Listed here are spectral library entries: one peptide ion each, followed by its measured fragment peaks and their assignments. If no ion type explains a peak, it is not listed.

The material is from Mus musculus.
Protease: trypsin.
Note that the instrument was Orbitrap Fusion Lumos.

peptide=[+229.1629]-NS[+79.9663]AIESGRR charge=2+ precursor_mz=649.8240
112.087	1	Imm-R-NH3
175.119	15	y1
230.170	4	cleaved tag
316.218	1	a1
344.213	4	b1
413.234	3	b2-H3PO4
475.273	2	y4
484.271	2	b3-H3PO4
513.780	3	b8-H3PO4 2+
600.835	100	precursor-H3PO4 2+
640.820	1	precursor-H2O 2+
641.311	6	precursor-NH3 2+
726.398	3	b5-H3PO4
788.437	1	y7
857.457	2	y8-H3PO4
1026.551	9	b8-H3PO4
Confidence in the match: very likely

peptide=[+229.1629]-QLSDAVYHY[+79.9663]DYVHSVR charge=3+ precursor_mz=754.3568
110.071	76	Imm-H
136.075	44	Imm-Y
175.119	28	y1
230.170	23	cleaved tag
273.134	9	internal YH-CO
301.129	15	internal YH
358.229	22	b1
361.219	22	y3
471.312	12	b2
496.122	8	internal HY[+79.9663]D
498.278	36	y4
597.346	18	y5
628.266	39	y9 2+
659.186	11	internal YHY[+79.9663]D
673.371	93	b4
709.797	21	y10 2+
710.299	21	y10 2+ 13C
744.408	100	b5
748.688	11	precursor-NH3 3+
751.331	23	b10 2+
751.832	31	b10 2+ 13C
760.409	41	y6
815.481	14	a6
832.862	9	b11 2+
833.364	14	b11 2+ 13C
843.476	92	b6
875.435	36	y7
1006.539	49	b7
1118.465	48	y8
1255.523	26	y9
1418.586	14	y10
1419.590	15	y10 13C
Confidence in the match: near certain

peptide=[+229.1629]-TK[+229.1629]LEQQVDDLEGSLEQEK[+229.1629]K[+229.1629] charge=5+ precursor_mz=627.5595
102.055	17	Imm-E
230.170	65	cleaved tag
367.270	15	y2 2+
376.275	41	y1
401.283	13	b3 2+
431.791	15	y3 2+
465.804	57	b4 2+
487.307	13	y4-NH3 2+
495.820	60	y4 2+
529.833	33	b5 2+
560.342	78	y5 2+
585.351	24	b6-NH3 2+
593.861	30	b6 2+
616.884	28	y6 2+
660.399	18	y7 2+
679.905	39	y8-H2O 2+
688.910	100	y8 2+
744.426	48	y9-H2O 2+
749.914	34	b9-NH3 2+
750.413	41	b9-NH3 2+ 13C
753.431	55	y9 2+
758.423	45	b9 2+
925.001	12	y12 2+
Confidence in the match: near certain

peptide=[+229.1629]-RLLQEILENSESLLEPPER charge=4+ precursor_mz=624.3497
102.055	6	Imm-E
175.118	12	y1
230.170	12	cleaved tag
249.637	12	y4 2+
401.213	12	y3
435.273	13	b5 2+
481.240	8	y4-NH3
491.815	15	b6 2+
498.266	100	y4
548.357	23	b7 2+
612.879	39	b8 2+
627.309	24	y5
669.900	37	b9 2+
704.411	15	b10-H2O 2+
713.416	24	b10 2+
740.393	30	y6
768.932	8	b11-H2O 2+
769.432	10	b11-H2O 2+ 13C
777.937	25	b11 2+
812.448	44	b12-H2O 2+
821.453	28	b12 2+
821.954	32	b12 2+ 13C
853.476	6	y7
868.989	7	b13-H2O 2+
940.509	13	y8
982.624	5	b6
Confidence in the match: near certain

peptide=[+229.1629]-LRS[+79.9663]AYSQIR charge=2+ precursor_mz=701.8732
175.119	7	y1
230.170	16	cleaved tag
499.355	2	b2
652.885	100	precursor-H3PO4 2+
693.361	3	precursor-NH3 2+
737.393	3	b4
806.414	4	y7-H3PO4
1017.565	2	b7-H3PO4
Confidence in the match: very likely
Lower-ranked matches: [+229.1629]-LRSAYS[+79.9663]QIR - long shot